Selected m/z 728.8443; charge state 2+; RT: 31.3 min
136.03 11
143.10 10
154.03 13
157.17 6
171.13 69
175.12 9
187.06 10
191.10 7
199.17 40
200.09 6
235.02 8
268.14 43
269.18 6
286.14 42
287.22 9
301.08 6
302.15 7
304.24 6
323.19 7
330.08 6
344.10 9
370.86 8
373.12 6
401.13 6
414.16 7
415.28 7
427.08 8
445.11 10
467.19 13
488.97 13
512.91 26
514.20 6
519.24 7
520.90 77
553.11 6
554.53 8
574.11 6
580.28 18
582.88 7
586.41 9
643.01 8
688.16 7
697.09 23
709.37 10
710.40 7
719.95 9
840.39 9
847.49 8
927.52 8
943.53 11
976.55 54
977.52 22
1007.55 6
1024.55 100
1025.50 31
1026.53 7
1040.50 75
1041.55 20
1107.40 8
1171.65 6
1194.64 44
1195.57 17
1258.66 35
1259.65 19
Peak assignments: 175.12 y1 | 304.24 y2 | 467.19 y3 | 580.28 y4 | 709.37 y5 | 840.39 y6 | 927.52 y7 | 1024.55 y8 | 512.91 y8++ | 1171.65 y9 | 586.41 y9++ | 1258.66 y10 | 199.17 b2 | 286.14 b3 | 157.17 y1-H2O | 1007.55 y8-NH3 | 268.14 b3-H2O | 171.13 a2 | 719.95 p-H2O++ | 136.03 imm(Y) | 1025.50 y8 iso1 | 1259.65 y10 iso1
Leading candidate: VVSM(ox)PSMELYER [65%]; VVSMPSM(ox)ELYER [30%]
The site of the modification is ambiguous.
Species: Ruminiclostridium cellulolyticum

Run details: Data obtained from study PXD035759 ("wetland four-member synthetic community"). Peptides were produced with trypsin as the protease. The instrument was LTQ Orbitrap Elite, and the fragmentation method was HCD. Fragments were measured at unit resolution, so match them within 0.5 m/z.